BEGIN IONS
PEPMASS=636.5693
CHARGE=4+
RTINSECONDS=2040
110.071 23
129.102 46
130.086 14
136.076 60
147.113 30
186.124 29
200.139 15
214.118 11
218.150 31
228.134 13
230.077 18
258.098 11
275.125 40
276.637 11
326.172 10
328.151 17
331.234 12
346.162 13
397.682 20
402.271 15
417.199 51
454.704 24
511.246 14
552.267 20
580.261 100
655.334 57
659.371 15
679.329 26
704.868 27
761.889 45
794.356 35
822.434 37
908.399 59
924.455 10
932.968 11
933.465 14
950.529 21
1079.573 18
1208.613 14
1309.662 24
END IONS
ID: HHAAYVN(deam)NLNVTEEKYQEALAK
Assignment confidence: 0.98
PTMs: deamidation on N7 | Monoisotopic mass: 2542.2452 Da | Matched intensity: 97% | Protein's organism: Homo sapiens | Neutral mass: 2542.248 Da | Order not shown by the fragments: Q17-E18
Fragment ions:
- imm. H, 110.07
- y1-H2O+, 129.10
- y1-NH3+, 130.09
- imm. Y, 136.08
- y1+, 147.11
- internal NV-CO, 186.12
- y2-H2O+, 200.14
- internal NV, 214.12
- y2+, 218.15
- internal NL, 228.13
- internal N(deam)N, 230.08
- b2+, 275.13
- b3-H2O+, 328.15
- y3+, 331.23
- b3+, 346.16
- b7++, 397.68
- y4+, 402.27
- b4+, 417.20
- b8++, 454.70
- b9++, 511.25
- a5+, 552.27
- b5+, 580.26
- y11++, 655.33
- y6+, 659.37
- b6+, 679.33
- y12++, 704.87
- y13++, 761.89
- b7+, 794.36
- y7+, 822.43
- b8+, 908.40
- y16-NH3++, 924.46
- y16++, 932.97
- y16++ isotope, 933.47
- y8+, 950.53
- y9+, 1079.57
- y10+, 1208.61
- y11+, 1309.66

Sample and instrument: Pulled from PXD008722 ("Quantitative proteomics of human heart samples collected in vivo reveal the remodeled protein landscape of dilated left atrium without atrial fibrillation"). The sample was sourced from Homo sapiens. Conditions of this sample: material: right atrium biopsy; clinical group: mitral valve regurgitation; fraction: 7. The peptides come from proteins digested with trypsin. Precursors were fragmented using HCD; instrument: Q Exactive.